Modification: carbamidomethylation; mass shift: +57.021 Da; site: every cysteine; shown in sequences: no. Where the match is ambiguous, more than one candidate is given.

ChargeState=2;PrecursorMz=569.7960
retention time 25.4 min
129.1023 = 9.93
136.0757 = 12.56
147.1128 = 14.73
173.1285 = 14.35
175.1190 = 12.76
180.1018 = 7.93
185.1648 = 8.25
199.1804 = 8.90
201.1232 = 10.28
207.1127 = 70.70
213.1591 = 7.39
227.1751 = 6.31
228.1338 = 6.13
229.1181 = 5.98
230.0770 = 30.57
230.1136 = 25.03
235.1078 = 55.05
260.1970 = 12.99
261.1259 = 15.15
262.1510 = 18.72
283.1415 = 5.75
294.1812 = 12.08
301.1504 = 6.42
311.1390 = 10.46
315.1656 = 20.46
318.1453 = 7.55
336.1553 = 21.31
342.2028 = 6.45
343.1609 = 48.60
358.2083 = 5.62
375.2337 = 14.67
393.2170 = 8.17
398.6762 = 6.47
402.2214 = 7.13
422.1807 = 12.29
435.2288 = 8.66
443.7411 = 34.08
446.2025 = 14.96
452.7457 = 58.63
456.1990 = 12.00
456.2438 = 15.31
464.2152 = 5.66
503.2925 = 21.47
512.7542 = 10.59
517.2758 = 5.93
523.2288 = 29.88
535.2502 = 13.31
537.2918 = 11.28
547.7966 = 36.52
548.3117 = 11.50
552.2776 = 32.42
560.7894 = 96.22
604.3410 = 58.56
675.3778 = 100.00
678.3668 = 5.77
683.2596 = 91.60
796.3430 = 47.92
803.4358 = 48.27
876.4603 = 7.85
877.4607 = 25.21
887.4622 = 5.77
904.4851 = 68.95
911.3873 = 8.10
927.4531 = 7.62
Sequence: SFTQATQLSR
Confidence in the match: 99%
Modified residues: none | Chemical formula: C48H79N15O17 | Bond coverage: 8 of 9 | Residues the ladder does not order: S1-F2
Assigned peaks:
ion	m/z
internal LS-CO	173.1285
y1	175.1190
internal LS	201.1232
a2	207.1127
internal TQ	230.1136
b2	235.1078
y2	262.1510
internal TQA-H2O	283.1415
internal TQA	301.1504
b3-H2O	318.1453
b3	336.1553
y3-NH3	358.2083
y3	375.2337
y7-H2O^2	393.2170
y7^2	402.2214
y8-H2O^2	443.7411
b4-H2O	446.2025
y8^2	452.7457
b4	464.2152
y4	503.2925
y9-H2O^2	517.2758
b5	535.2502
prec-H2O^2	560.7894
y5	604.3410
y6	675.3778
y7	803.4358
y8-NH3	887.4622
y8	904.4851
Apparently also in the isolation window: DGGLICTSCR, 2+, precursor 569.75. Ions: b3 230.0770, b4 343.1609, y3 422.1807, b5 456.2438, y4 523.2288, y5 683.2596, y6 796.3430

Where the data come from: Experimental condition: run type: standard. Fragmented using HCD. The peptides are synthetic standards.